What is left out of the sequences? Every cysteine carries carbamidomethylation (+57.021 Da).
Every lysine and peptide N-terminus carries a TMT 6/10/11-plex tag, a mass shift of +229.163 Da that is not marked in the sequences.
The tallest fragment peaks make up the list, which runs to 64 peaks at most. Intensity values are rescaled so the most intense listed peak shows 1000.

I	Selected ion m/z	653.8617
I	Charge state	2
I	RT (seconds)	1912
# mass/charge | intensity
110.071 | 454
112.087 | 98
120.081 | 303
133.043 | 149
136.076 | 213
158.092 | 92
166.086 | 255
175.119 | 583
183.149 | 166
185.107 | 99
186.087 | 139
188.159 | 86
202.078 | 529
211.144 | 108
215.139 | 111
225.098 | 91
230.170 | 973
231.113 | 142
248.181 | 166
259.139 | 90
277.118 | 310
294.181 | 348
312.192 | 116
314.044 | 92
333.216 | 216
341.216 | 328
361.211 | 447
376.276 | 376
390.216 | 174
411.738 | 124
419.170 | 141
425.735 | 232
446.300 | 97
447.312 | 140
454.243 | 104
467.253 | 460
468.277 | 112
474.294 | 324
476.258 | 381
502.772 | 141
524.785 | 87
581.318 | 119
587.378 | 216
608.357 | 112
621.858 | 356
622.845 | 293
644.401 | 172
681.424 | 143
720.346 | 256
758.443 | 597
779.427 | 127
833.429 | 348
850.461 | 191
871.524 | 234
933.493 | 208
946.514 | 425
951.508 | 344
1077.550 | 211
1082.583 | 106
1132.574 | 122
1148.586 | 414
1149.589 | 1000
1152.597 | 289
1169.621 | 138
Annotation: 112.087 (imm. R-17); 133.043 (imm. C(cam)); 158.092 (y1-17); 175.119 (y1); 230.170 (tag ion); 259.139 (y2-17); 333.216 (a1); 361.211 (b1); 419.170 (y3-17); 446.300 (a2); 474.294 (b2); 587.378 (b3); 644.401 (b4); 720.346 (y6); 758.443 (b5); 833.429 (y7); 871.524 (b6); 946.514 (y8)
Interpretation: MILGNICTR 99%
Mods: only the fixed ones
Precursor mass error: -0.9 ppm
Bond coverage: 7 of 8
Termini: one end was not made by the enzyme
Residues whose order the peaks leave open: C7-T8

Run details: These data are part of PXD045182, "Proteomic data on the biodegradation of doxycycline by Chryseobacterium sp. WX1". Origin (species): Chryseobacterium sp. P567. Sample conditions: strain: WX1; material: cells; time: 24 h; medium: doxycycline degradation medium. Cleaved with trypsin. These are HCD spectra acquired on Orbitrap Exploris 480.